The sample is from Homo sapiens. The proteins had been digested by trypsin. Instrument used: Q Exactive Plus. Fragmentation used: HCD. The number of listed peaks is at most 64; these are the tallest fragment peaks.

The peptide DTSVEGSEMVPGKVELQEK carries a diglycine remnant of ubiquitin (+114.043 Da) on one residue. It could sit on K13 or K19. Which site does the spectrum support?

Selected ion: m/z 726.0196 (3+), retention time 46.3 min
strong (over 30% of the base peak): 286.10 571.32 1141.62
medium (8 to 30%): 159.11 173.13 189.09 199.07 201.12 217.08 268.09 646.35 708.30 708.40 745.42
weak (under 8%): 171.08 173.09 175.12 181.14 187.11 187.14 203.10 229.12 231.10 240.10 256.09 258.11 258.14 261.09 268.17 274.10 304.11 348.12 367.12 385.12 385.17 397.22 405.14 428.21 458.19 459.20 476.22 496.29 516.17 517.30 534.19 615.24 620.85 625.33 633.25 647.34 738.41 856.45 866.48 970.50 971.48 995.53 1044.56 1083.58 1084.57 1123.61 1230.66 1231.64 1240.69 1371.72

Site: K13. Peptide: DTSVEGSEMVPGK(gg)VELQEK. The modification must be on K13, not on K19, to fit y4 at 517.30, y5 at 646.35 and y6 at 745.42.

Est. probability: 0.99
Peak identities: y4 517.30 | y5 646.35 | y6 745.42 | y8 1044.56 | y9 1141.62 | y9(2+) 571.32 | y10 1240.69 | y10(2+) 620.85 | y11 1371.72 | b2 217.08 | b3 304.11 | y2-H2O 258.14 | y9-H2O 1123.61 | y17-H2O(2+) 971.48 | b2-H2O 199.07 | b3-H2O 286.10 | b4-H2O 385.17 | a2 189.09 | int SV-CO 159.11 | int SV 187.11 | int VE-CO 201.12 | int VE 229.12 | int QE-H2O 240.10 | int EGS-H2O 256.09 | int QE 258.11 | int EM 261.09 | int EGS 274.10 | int SEM 348.12 | int PGK(gg) 397.22 | int GSEM 405.14 | int VPGK(gg) 496.29 | int PGK(gg)VE 625.33 | int PGK(gg)VEL 738.41